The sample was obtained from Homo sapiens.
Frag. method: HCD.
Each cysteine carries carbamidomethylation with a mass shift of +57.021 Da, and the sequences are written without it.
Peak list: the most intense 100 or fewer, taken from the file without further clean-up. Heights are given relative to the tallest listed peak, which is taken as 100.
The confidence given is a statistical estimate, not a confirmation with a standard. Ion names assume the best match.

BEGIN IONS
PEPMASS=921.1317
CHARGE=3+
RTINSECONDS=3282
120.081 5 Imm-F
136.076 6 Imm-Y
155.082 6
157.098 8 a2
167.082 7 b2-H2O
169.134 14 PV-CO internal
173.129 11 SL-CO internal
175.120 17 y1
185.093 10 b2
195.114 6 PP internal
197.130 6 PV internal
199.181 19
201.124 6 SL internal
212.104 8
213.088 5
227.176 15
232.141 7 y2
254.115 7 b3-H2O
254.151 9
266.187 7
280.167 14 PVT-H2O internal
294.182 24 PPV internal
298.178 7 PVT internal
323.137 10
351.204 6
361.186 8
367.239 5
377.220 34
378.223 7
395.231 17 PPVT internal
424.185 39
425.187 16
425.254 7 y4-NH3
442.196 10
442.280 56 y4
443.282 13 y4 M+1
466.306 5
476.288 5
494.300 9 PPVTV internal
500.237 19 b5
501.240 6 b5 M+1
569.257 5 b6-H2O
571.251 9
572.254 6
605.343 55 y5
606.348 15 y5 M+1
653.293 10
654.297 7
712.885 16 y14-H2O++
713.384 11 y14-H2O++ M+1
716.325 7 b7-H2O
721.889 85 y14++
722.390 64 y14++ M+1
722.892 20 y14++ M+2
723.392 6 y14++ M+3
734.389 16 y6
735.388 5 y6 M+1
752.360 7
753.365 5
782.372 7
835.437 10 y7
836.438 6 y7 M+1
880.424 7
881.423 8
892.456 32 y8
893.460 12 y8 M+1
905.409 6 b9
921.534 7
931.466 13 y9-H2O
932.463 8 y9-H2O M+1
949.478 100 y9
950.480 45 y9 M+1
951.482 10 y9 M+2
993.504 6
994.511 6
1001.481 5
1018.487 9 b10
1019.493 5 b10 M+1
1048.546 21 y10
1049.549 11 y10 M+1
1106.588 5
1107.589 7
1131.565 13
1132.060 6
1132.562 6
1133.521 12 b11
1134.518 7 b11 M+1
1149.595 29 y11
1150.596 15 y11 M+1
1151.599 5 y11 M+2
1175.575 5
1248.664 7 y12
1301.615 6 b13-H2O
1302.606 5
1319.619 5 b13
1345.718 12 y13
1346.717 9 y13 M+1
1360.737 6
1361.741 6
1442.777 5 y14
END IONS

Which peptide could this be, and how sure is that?
PSSLDSFGNLDVSPPVTVGGTEYPLGR, probability 98%

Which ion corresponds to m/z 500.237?
m/z 500.237: b5, the first 5 residues (PSSLD), charge 1+.

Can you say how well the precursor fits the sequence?
The mass error is +4.6 ppm, as the calculated m/z is 921.1275.

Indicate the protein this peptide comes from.
Protein-arginine deiminase type-1 (PADI1, Q9ULC6), residues 403 to 429.